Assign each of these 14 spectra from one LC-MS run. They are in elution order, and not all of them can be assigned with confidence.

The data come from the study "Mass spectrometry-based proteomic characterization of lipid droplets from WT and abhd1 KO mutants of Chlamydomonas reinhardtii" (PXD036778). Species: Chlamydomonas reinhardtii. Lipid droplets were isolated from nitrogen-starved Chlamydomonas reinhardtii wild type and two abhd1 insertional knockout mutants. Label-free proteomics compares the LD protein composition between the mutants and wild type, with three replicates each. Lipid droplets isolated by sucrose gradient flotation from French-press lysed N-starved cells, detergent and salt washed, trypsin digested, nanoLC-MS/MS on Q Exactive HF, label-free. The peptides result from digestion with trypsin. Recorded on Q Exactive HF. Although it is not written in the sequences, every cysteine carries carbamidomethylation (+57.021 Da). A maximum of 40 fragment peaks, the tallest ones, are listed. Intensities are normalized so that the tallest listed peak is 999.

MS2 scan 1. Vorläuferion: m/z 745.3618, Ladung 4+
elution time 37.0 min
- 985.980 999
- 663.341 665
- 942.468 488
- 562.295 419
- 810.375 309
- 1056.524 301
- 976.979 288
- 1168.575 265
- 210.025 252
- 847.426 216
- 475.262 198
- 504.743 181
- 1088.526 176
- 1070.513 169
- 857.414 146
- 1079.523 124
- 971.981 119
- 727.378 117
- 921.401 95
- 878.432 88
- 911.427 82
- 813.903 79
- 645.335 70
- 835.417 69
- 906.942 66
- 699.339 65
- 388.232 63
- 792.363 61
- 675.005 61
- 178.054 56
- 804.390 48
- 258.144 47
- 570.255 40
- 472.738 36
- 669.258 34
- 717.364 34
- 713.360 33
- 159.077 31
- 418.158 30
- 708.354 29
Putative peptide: SAVSDSGAKPSPPRPAYSAGSPTM[Oxidation]TSSAAAR
Confidence in the match: fairly high
Modifications: oxidation on M24
Measured neutral mass: 2977.418 Da
Fragment matches: 388.23 y4, 475.26 y5, 562.30 y6, 663.34 y7, 810.38 y8, 911.43 y9, 504.74 y10^2, 1088.53 y22^2, 159.08 b2, 258.14 b3, 878.43 b18^2, 942.47 b20^2, 985.98 b21^2, 645.34 y7-H2O, 792.36 y8-H2O, 847.43 y9-CH4SO, 1056.52 y22-CH4SO^2, 1079.52 y22-H2O^2, 976.98 b21-H2O^2

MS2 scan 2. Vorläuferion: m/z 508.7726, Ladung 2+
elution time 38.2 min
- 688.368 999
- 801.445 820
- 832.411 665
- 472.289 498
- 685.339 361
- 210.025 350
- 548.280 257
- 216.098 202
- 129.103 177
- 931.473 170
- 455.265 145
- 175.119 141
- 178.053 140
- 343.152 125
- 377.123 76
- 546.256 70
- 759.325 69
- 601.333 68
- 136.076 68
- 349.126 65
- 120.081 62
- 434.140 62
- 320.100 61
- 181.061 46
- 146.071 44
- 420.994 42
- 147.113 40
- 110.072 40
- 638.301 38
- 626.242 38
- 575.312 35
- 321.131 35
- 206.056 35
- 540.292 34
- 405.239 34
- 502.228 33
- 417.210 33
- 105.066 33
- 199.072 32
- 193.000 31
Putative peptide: SQISEPSLR
Confidence in the match: high
Modifications: none
Measured neutral mass: 1015.531 Da
Fragment matches: 175.12 y1, 472.29 y4, 601.33 y5, 688.37 y6, 801.45 y7, 216.10 b2, 455.27 y4-NH3, 199.07 b2-NH3

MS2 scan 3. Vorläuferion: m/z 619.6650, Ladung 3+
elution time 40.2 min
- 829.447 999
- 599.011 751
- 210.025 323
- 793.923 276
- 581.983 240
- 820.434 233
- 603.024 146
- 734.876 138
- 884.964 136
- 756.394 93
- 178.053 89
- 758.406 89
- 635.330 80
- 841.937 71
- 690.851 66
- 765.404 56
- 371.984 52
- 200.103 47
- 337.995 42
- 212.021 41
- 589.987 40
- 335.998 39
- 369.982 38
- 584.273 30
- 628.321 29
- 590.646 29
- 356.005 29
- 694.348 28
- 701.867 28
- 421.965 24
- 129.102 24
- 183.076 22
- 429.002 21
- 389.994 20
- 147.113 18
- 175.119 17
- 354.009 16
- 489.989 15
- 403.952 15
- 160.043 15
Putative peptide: AQAALGRTEEARVDLEK
Confidence in the match: fairly high
Modifications: none
Measured neutral mass: 1855.973 Da
Fragment matches: 147.11 y1, 701.87 y12^2, 758.41 y13^2, 793.92 y14^2, 829.45 y15^2, 200.10 b2, 734.88 b14^2, 129.10 y1-H2O, 820.43 y15-H2O^2, 884.96 y16-NH3^2, 183.08 b2-NH3

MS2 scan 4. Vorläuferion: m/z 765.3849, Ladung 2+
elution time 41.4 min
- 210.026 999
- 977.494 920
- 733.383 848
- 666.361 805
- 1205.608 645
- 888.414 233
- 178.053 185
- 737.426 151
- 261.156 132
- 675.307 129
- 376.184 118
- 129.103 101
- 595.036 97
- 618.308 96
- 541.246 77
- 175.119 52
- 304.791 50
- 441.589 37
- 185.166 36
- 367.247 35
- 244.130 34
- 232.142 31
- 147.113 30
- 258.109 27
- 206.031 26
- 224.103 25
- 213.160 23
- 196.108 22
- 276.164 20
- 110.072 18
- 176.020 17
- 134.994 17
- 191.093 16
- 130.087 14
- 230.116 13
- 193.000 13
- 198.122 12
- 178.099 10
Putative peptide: RPLSPDVM[Oxidation]EIDNK
Confidence in the match: high
Modifications: oxidation on M8
Measured neutral mass: 1528.755 Da
Fragment matches: 147.11 y1, 261.16 y2, 376.18 y3, 618.31 y5, 367.25 b3, 666.36 b6, 129.10 y1-H2O, 130.09 y1-NH3, 244.13 y2-NH3

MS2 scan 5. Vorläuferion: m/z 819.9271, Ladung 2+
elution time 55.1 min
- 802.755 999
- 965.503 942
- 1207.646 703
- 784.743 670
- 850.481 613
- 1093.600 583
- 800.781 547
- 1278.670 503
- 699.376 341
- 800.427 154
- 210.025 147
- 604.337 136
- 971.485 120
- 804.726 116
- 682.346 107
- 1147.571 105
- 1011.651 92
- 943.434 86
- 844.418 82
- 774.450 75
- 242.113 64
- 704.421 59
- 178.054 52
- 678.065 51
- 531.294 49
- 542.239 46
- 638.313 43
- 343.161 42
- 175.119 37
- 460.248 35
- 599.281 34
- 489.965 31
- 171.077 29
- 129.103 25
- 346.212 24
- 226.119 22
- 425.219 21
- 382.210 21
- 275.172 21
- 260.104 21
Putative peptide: STATANKDFVNTLTR
Confidence in the match: high
Modifications: none
Measured neutral mass: 1637.840 Da
Fragment matches: 175.12 y1, 604.34 y5, 850.48 y7, 965.50 y8, 1093.60 y9, 1207.65 y10, 1278.67 y11, 682.35 b13^2, 171.08 b2-H2O, 242.11 b3-H2O, 343.16 b4-H2O

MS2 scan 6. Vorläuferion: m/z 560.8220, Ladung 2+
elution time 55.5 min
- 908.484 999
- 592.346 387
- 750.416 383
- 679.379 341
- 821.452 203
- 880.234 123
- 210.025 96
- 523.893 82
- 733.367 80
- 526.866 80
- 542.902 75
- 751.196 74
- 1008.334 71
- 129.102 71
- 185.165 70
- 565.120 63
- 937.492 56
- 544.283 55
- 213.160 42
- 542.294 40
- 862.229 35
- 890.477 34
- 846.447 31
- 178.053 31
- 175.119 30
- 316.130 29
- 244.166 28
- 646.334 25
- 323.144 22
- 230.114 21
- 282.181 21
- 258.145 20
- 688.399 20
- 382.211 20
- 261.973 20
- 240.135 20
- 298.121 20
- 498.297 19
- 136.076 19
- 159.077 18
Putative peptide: KLEQM[Oxidation]SKLK
Confidence in the match: medium
Measured neutral mass: 1119.629 Da
Fragment matches: 750.42 y6, 646.33 b5, 733.37 b6, 129.10 y1-H2O

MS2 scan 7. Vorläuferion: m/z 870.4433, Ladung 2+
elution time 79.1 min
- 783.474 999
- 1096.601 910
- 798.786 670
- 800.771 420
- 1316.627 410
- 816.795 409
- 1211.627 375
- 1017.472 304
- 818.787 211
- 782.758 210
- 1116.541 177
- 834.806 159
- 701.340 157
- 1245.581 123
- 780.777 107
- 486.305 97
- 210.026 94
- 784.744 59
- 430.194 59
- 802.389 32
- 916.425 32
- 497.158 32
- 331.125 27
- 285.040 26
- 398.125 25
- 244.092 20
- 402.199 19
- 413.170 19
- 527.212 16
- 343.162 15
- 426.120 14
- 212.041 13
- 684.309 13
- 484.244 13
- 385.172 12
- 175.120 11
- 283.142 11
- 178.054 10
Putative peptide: VSNEVDPTDPSLPLTR
Confidence in the match: fairly high
Modifications: none
Measured neutral mass: 1738.872 Da
Fragment matches: 175.12 y1, 486.31 y4, 783.47 y7, 1096.60 y10, 1211.63 y11, 430.19 b4, 283.14 b3-H2O, 413.17 b4-NH3, 402.20 a4, 331.13 int. SNE, 343.16 int. NEV

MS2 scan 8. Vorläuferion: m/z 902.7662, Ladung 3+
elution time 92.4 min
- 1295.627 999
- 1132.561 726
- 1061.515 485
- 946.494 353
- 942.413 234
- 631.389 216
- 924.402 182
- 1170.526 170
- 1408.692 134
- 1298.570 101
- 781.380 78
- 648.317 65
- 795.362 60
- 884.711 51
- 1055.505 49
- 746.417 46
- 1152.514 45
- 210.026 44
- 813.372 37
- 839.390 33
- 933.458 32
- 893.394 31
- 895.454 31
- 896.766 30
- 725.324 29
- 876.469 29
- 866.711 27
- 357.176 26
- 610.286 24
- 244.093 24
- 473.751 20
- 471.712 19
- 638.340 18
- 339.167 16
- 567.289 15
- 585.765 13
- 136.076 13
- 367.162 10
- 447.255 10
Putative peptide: EGPTKDNAEIDQLYADAEDQRLSK
Confidence in the match: fairly high
Modifications: none
Measured neutral mass: 2705.277 Da
Fragment matches: 631.39 y5, 746.42 y6, 946.49 y8, 473.75 y8^2, 1061.52 y9, 1132.56 y10, 1295.63 y11, 648.32 y11^2, 1408.69 y12, 813.37 b8, 942.41 b9, 471.71 b9^2, 1055.51 b10, 1170.53 b11, 585.77 b11^2, 1298.57 b12, 367.16 b4-H2O, 610.29 b6-H2O, 795.36 b8-H2O, 924.40 b9-H2O, 1152.51 b11-H2O, 896.77 prec-H2O^3, 244.09 int. DQ, 357.18 int. IDQ, 136.08 Imm-Y

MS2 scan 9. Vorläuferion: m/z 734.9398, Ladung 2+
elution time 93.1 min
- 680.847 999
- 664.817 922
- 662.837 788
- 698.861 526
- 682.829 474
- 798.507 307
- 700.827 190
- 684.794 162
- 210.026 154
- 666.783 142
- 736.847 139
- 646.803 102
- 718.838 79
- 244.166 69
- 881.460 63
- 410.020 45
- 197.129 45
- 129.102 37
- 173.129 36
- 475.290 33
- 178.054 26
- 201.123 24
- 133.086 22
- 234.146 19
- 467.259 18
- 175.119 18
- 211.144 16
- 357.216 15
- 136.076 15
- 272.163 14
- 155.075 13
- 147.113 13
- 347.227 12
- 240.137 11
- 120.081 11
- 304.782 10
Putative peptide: KEVSNLPLIGAISK
Confidence in the match: fairly high
Modifications: none
Measured neutral mass: 1467.865 Da
Fragment matches: 147.11 y1, 234.15 y2, 347.23 y3, 475.29 y5, 798.51 y8, 357.22 b3, 129.10 y1-H2O, 240.14 b2-H2O

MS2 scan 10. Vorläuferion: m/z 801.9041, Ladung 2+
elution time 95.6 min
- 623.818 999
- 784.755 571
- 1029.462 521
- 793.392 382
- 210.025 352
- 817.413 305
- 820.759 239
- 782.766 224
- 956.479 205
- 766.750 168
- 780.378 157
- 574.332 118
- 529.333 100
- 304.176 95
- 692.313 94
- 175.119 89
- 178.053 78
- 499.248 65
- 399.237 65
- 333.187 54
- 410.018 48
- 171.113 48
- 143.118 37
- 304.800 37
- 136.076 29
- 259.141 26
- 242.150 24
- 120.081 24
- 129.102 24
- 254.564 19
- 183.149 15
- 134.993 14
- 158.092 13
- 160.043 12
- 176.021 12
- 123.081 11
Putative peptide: GLADCLRNELQGTR
Confidence in the match: high
Modifications: only the fixed ones
Measured neutral mass: 1601.794 Da
Fragment matches: 175.12 y1, 333.19 y3, 574.33 y5, 817.41 y7, 623.82 y10^2, 171.11 b2, 242.15 b3, 1029.46 b9, 158.09 y1-NH3, 259.14 y2-NH3, 956.48 y8-NH3, 143.12 a2, 793.39 prec-NH3^2

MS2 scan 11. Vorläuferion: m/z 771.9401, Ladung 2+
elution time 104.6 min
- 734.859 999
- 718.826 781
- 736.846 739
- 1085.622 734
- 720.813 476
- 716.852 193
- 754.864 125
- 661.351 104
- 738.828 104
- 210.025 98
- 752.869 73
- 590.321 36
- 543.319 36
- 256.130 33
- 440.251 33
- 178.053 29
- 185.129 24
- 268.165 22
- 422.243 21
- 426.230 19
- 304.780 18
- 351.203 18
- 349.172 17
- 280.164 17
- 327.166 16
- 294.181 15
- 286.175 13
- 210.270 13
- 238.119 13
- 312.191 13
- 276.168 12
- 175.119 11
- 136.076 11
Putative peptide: LATTAPLTIAGAISDK
Confidence in the match: fairly high
Modifications: none
Measured neutral mass: 1541.866 Da
Fragment matches: 349.17 y3, 590.32 y6, 661.35 y7, 1085.62 y11, 543.32 y11^2, 185.13 b2, 286.18 b3, 268.17 b3-H2O, 440.25 b5-H2O, 294.18 int. PLT-H2O, 312.19 int. PLT

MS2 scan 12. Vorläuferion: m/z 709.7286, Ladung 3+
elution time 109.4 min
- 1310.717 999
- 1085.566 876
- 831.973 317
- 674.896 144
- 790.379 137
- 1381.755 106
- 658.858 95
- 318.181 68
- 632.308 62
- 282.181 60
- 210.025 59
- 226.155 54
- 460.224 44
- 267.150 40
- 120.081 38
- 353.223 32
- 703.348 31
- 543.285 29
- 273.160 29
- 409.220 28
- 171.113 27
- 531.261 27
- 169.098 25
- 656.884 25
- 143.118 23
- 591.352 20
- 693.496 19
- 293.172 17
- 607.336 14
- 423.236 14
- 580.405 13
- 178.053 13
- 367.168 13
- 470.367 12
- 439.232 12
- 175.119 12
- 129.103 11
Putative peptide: AVFFPALAPKPVVSATAGNGGR
Confidence in the match: high
Modifications: none
Measured neutral mass: 2126.164 Da
Fragment matches: 175.12 y1, 460.22 y5, 531.26 y6, 632.31 y7, 703.35 y8, 790.38 y9, 1085.57 y12, 543.29 y12^2, 607.34 y13^2, 1310.72 y14, 1381.76 y15, 831.97 y18^2, 171.11 b2, 318.18 b3, 143.12 a2, 169.10 int. PA, 226.16 int. PK, 282.18 int. PAL, 120.08 Imm-F

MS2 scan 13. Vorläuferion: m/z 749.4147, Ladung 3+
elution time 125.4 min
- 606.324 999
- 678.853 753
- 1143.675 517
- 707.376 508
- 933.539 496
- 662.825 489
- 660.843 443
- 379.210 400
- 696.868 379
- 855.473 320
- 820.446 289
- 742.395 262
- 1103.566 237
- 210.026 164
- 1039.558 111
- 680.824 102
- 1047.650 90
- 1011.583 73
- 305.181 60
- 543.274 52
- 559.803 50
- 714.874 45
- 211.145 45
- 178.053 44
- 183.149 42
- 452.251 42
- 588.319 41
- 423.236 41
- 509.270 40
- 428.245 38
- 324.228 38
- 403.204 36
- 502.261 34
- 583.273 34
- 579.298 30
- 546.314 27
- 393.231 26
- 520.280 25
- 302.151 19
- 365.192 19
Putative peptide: VM[Oxidation]RPLELM[Oxidation]TPLLITPGFTGK
Confidence in the match: high
Modifications: oxidation on M2 and oxidation on M8
Measured neutral mass: 2245.222 Da
Fragment matches: 305.18 y3, 452.25 y4, 509.27 y5, 606.32 y6, 707.38 y7, 820.45 y8, 933.54 y9, 1143.68 y11, 742.40 b6, 855.47 b7, 428.25 b7^2, 1103.57 b9, 588.32 y6-H2O, 1039.56 b9-CH4SO, 543.27 b9-H2O^2, 183.15 int. PL-CO, 211.15 int. PL, 302.15 int. PGF, 324.23 int. PLL

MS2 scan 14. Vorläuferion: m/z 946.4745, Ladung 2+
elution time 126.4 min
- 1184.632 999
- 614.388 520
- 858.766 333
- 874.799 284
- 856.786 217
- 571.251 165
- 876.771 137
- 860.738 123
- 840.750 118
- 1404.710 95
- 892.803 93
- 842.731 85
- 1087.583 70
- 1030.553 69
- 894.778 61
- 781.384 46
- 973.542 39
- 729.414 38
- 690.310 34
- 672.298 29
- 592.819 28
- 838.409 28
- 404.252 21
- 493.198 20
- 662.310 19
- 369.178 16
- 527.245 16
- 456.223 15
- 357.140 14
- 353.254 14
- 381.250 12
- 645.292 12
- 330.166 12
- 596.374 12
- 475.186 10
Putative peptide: GTSELGYPGGPFDPLGLSK
Confidence in the match: fairly high
Modifications: none
Measured neutral mass: 1890.934 Da
Fragment matches: 404.25 y4, 614.39 y6, 729.41 y7, 973.54 y9, 1030.55 y10, 1087.58 y11, 1184.63 y12, 592.82 y12^2, 1404.71 y14, 596.37 y6-H2O, 357.14 b4-H2O, 527.25 b6-H2O, 690.31 b7-H2O, 330.17 int. SEL, 381.25 int. PLGL, 456.22 int. PGGPF, 571.25 int. PGGPFD